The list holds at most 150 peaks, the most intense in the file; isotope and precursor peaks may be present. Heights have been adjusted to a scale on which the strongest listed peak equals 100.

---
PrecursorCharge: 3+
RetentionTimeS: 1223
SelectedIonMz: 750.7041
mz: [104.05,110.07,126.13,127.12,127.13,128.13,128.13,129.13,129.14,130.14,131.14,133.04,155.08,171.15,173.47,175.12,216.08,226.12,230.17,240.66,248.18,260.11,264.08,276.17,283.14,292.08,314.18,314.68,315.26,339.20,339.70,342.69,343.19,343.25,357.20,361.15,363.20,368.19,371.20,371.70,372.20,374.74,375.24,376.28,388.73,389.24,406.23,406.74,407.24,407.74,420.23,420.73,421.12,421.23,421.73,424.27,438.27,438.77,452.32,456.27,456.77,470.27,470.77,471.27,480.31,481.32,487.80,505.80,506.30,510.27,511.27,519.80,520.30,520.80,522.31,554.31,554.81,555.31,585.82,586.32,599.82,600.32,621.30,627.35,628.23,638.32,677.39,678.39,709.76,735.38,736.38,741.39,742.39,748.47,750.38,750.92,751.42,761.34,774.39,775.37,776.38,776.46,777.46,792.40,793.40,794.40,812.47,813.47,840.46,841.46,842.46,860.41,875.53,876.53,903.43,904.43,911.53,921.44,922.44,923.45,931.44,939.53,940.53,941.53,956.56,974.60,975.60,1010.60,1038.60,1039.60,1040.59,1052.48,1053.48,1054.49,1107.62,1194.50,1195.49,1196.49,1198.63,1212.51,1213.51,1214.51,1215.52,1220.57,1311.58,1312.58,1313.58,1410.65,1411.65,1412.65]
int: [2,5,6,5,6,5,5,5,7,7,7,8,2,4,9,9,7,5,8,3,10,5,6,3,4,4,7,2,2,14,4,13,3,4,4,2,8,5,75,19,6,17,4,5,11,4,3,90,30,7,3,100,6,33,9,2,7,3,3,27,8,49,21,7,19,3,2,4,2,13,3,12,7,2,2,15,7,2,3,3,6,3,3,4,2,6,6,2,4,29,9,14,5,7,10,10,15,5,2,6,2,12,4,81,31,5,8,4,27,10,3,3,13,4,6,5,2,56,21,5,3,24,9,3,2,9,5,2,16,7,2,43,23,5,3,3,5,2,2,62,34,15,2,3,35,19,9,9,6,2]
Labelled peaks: y1 = 175.12, y2 = 276.17, y3 = 363.20, y4 = 510.27, y5 = 638.32, y6 = 735.38, y6^2+ = 368.19, y7 = 792.40, y8 = 921.44, y9 = 1052.48, y10 = 1212.51, y11 = 1311.58, y12 = 1410.65, b1 = 343.25, b2 = 480.31, b2^2+ = 240.66, b3 = 627.35, b3^2+ = 314.18, b4^2+ = 342.69, b5 = 741.39, b5^2+ = 371.20, b6 = 840.46, b6^2+ = 420.73, b7 = 939.53, b7^2+ = 470.27, b8 = 1038.60, b8^2+ = 519.80, b9 = 1198.63, b9^2+ = 599.82, y5-NH3 = 621.30, y7-H2O = 774.39, y7-NH3 = 775.37, y8-H2O = 903.43, y10-H2O = 1194.50, y10-NH3 = 1195.49, b5-CH4SO = 677.39, b6-CH4SO = 776.46, b7-CH4SO = 875.53, b8-CH4SO = 974.60, a1 = 315.26, a2 = 452.32, a6 = 812.47, a7 = 911.53, a8 = 1010.60, internal GP = 155.08, internal PQ = 226.12, internal VC[Carbamidomethyl] = 260.11, internal C[Carbamidomethyl]M-CO = 264.08, internal GPQ = 283.14, internal C[Carbamidomethyl]M = 292.08, internal M[Oxidation]GGV = 361.15, internal C[Carbamidomethyl]ME = 421.12, imm(M) = 104.05, imm(H) = 110.07, imm(C(cam)) = 133.04, intact tag = 230.17, reporter ion = 126.13, reporter ion = 127.12, reporter ion = 127.13, reporter ion = 128.13, reporter ion = 128.13, reporter ion = 129.13, reporter ion = 129.14, reporter ion = 130.14, reporter ion = 131.14, b3^2+ iso1 = 314.68, b4^2+ iso1 = 343.19, b5^2+ iso1 = 371.70, b5^2+ iso2 = 372.20, b6^2+ iso1 = 421.23, b6^2+ iso2 = 421.73, b7^2+ iso1 = 470.77, b7^2+ iso2 = 471.27, b2 iso1 = 481.32, y4 iso1 = 511.27, b8^2+ iso1 = 520.30, b8^2+ iso2 = 520.80, b9^2+ iso1 = 600.32, b5-CH4SO iso1 = 678.39, y6 iso1 = 736.38, b5 iso1 = 742.39, y7-NH3 iso1 = 776.38, b6-CH4SO iso1 = 777.46, y7 iso1 = 793.40, y7 iso2 = 794.40, a6 iso1 = 813.47, b6 iso1 = 841.46, b6 iso2 = 842.46, b7-CH4SO iso1 = 876.53, y8 iso1 = 922.44, y8 iso2 = 923.45, b7 iso1 = 940.53, b7 iso2 = 941.53, b8-CH4SO iso1 = 975.60, b8 iso1 = 1039.60, y9 iso1 = 1053.48, y9 iso2 = 1054.49, y10-NH3 iso1 = 1196.49, y10 iso1 = 1213.51, y10 iso2 = 1214.51, y10 iso3 = 1215.52, y11 iso1 = 1312.58, y11 iso2 = 1313.58, y12 iso1 = 1411.65, y12 iso2 = 1412.65
Sequence: [TMT6plex]-LHM[Oxidation]GGVVVC[Carbamidomethyl]MEGPQFSTR
How sure: 99%
PTMs: a TMT 6/10/11-plex tag on the N-terminus, oxidation on M3 and carbamidomethylation on C9 | Elemental formula: C93[13C]4H157N26[15N]O28S3 | Theoretical neutral mass: 2249.0958 Da | Mass error: -2.4 ppm | Cleavages seen: 17 of 17 | Source protein: S-methyl-5'-thioadenosine phosphorylase (CTHT_0044080, G0S904) | Position in protein: 165-182 | Order not shown by the fragments: none

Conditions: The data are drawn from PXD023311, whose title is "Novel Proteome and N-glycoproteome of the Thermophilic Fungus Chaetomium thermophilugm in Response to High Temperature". The specimen is from Thermochaetoides thermophila. Conditions of this sample: strain: CGMCC 3.17990; material: mycelium; medium: CCM medium; time: 3 days growth; temperature: 30, 50 and 55 °C mixed in one TMT set; fraction: 15. Proteins were proteolysed with trypsin. Spectra were acquired by HCD fragmentation; the instrument was Q Exactive Plus.